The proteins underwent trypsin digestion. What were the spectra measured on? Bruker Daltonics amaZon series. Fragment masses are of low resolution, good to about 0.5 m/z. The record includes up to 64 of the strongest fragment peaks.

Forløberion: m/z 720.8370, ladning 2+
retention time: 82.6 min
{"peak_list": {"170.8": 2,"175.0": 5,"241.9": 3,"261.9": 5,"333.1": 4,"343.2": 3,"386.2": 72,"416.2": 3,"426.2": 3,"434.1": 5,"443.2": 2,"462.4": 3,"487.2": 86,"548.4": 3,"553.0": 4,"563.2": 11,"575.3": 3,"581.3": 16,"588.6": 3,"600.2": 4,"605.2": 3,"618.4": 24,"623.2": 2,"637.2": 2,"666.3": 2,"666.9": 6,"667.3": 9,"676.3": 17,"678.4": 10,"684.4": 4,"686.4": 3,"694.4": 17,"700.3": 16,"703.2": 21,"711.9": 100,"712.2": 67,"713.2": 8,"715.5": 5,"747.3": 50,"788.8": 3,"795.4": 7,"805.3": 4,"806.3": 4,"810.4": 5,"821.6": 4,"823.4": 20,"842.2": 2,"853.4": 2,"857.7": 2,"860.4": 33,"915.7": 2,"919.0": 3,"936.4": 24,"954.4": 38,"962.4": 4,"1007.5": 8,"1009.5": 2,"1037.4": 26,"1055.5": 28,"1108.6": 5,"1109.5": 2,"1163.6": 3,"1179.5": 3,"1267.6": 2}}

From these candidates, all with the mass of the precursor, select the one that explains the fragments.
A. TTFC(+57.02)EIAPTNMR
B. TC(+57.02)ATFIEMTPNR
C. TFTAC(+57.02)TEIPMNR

Option: B; peptide: TC(+57.02)ATFIEMTPNR. For the b and y ions, the match counts are 3 for A, 17 for B and 3 for C.

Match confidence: 99%
What each peak is:
175.0 → y(1)
386.2 → y(3)
487.2 → y(4)
618.4 → y(5)
747.3 → y(6)
860.4 → y(7)
1007.5 → y(8)
1108.6 → y(9)
333.1 → b(3)
434.1 → b(4)
581.3 → b(5)
694.4 → b(6)
823.4 → b(7)
954.4 → b(8)
1055.5 → b(9)
416.2 → b(4)-H2O
563.2 → b(5)-H2O
676.3 → b(6)-H2O
805.3 → b(7)-H2O
936.4 → b(8)-H2O
1037.4 → b(9)-H2O
666.3 → a(6)
795.4 → a(7)
711.9 → precursor-H2O^2
1109.5 → y(9) 13C